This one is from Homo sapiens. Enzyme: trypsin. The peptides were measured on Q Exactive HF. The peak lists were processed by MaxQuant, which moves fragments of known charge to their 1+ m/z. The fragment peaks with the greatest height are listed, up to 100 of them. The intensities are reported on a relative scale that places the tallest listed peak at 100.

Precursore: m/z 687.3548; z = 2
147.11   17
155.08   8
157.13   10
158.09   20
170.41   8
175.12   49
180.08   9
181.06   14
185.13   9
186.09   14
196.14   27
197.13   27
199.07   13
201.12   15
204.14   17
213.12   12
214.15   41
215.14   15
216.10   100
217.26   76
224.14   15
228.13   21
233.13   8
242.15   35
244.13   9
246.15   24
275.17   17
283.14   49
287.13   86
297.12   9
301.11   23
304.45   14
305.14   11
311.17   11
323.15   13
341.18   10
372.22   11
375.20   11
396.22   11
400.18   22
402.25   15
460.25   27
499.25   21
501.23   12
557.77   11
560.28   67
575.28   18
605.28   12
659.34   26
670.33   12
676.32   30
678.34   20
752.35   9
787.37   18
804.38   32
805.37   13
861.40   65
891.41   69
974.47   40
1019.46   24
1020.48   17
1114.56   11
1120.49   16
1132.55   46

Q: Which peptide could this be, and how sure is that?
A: SQALLGQTDGGAAGK
ID confidence: confident

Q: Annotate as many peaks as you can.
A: 147.11 = y1+; 204.14 = y2+; 275.17 = y3+; 460.25 = y6+; 575.28 = y7+; 676.32 = y8+; 804.38 = y9+; 861.40 = y10+; 216.10 = b2+; 287.13 = b3+; 199.07 = b2-NH3+; 678.34 = parent-H2O++; 186.09 = int. GGA; 301.11 = int. DGGA

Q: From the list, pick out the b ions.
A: b2 and b3.

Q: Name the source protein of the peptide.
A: Unconventional myosin-XVB (MYO15B, Q96JP2), residues 2621 to 2635.

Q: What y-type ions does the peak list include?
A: y1, y2, y3, y6, y7, y8, y9 and y10.